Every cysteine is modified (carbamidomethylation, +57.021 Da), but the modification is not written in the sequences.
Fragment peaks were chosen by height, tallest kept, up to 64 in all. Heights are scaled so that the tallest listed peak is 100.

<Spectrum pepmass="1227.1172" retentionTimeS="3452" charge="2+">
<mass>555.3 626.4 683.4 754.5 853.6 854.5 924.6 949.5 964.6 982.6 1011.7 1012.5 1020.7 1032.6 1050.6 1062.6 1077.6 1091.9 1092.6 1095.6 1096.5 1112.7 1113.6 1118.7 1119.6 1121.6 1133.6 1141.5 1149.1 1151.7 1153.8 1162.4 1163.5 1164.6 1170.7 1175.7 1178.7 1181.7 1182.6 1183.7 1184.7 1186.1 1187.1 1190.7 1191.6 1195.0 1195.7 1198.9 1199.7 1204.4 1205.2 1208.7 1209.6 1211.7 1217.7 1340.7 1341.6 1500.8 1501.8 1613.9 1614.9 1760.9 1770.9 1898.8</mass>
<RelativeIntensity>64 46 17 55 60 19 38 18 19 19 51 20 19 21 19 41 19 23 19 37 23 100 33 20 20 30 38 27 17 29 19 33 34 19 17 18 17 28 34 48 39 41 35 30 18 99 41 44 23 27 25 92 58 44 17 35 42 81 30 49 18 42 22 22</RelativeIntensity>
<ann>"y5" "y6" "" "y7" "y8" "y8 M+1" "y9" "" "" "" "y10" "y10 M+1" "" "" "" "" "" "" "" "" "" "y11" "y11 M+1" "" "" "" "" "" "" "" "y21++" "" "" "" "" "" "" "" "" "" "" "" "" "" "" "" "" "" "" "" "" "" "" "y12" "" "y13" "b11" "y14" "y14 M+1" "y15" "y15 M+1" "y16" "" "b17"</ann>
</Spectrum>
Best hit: FPTM[Oxidation]EAFLCEVTSAVQAPLAVR, probability 99%
PTMs: oxidation on M4
Formula: C109H173N27O33S2
Theoretical neutral mass: 2452.2131 Da
Mass error: +2.8 ppm
Precursor neutral mass: 2452.220 Da
Order not fixed by the main ion series: P2-A6, P18-R22

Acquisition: Conditions of this sample: run type: standard; material: synthetic tryptic peptide pool. Instrument: Orbitrap Fusion ETD (fragmentation by CID). Fragment m/z values are accurate only to about 0.5. The peptides are synthetic standards.